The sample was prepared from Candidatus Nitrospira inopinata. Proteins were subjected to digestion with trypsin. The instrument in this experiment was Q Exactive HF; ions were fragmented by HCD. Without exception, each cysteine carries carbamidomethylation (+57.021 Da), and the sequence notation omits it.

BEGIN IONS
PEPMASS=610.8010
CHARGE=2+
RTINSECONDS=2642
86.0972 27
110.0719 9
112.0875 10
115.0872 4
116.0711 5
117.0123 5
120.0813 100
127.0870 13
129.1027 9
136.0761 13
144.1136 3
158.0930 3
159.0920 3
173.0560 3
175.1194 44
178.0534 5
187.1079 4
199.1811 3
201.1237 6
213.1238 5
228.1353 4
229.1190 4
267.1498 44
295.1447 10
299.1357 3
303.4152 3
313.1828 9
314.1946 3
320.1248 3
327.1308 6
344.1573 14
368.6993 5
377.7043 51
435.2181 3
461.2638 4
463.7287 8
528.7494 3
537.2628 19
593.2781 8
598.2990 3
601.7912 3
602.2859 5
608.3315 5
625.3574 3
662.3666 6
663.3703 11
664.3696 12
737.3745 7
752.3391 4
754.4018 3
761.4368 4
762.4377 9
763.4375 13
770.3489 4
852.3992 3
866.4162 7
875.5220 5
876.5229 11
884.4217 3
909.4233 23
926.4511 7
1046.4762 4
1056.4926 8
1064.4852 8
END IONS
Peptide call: FFGDEFFRR (0.99)
Mods: none
Calculated monoisotopic mass: 1219.5774 Da
Precursor mass error: +8.2 ppm
Cleavages seen: 6 of 8
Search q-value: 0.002
Protein: Protease DegQ (degQ, A0A0S4KXK0)
Location: 113-121
Precursor neutral mass: 1219.587 Da
Ions assigned:
112.0875	Imm-R-NH3
120.0813	Imm-F
158.0930	y1-NH3
173.0560	internal-GD
175.1194	y1
267.1498	a2
295.1447	b2
313.1828	y4(2+)
314.1946	y2-NH3
320.1248	internal-FGD
368.6993	y5-H2O(2+)
377.7043	y5(2+)
435.2181	y6(2+)
461.2638	y3-NH3
463.7287	y7(2+)
528.7494	y8-NH3(2+)
537.2628	y8(2+)
601.7912	precursor-H2O(2+)
602.2859	precursor-NH3(2+)
608.3315	y4-NH3
625.3574	y4
737.3745	y5-NH3
754.4018	y5
852.3992	y6-NH3
909.4233	y7-NH3
926.4511	y7
1046.4762	b8
1056.4926	y8-NH3